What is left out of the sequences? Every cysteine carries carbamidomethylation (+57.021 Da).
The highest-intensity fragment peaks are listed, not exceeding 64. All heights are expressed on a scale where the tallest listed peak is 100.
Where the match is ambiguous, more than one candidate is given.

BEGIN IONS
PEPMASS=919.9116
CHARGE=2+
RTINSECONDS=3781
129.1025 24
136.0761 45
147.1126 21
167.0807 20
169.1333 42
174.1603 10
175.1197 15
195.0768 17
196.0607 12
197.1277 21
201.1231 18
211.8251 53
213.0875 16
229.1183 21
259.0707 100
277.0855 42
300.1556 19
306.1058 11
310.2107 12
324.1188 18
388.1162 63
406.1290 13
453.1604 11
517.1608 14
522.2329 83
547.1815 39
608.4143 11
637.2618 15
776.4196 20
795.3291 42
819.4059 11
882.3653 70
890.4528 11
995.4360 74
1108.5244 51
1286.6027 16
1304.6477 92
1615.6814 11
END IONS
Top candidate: EM[Oxidation]EEPVLLSGTDGCGTK, 0.99
Elemental formula: C74H123N19O31S2
Mass error: +0.7 ppm
Bonds covered: 10 of 16
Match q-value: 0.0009
Order taken from the database: E1-M2, P5-V6, G10-T11, G13-T16
Peak identities: 129.1025 (y1-H2O) | 147.1126 (y1) | 169.1333 (internal PV-CO) | 197.1277 (internal PV) | 201.1231 (internal LS) | 213.0875 (b2-CH4SO) | 259.0707 (b2-H2O) | 277.0855 (b2) | 310.2107 (internal PVL) | 388.1162 (b3-H2O) | 406.1290 (b3) | 517.1608 (b4-H2O) | 522.2329 (y5) | 637.2618 (y6) | 795.3291 (y8) | 882.3653 (y9) | 995.4360 (y10) | 1108.5244 (y11) | 1304.6477 (y13)

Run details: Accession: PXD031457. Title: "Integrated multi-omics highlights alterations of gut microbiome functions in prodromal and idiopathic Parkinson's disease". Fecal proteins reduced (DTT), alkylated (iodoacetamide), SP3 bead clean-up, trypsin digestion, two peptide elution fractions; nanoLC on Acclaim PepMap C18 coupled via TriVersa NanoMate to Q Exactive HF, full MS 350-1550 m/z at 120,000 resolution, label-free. Recorded for this sample: organism: human gut metagenome; material: feces. Cleaved with trypsin. Run on Q Exactive HF.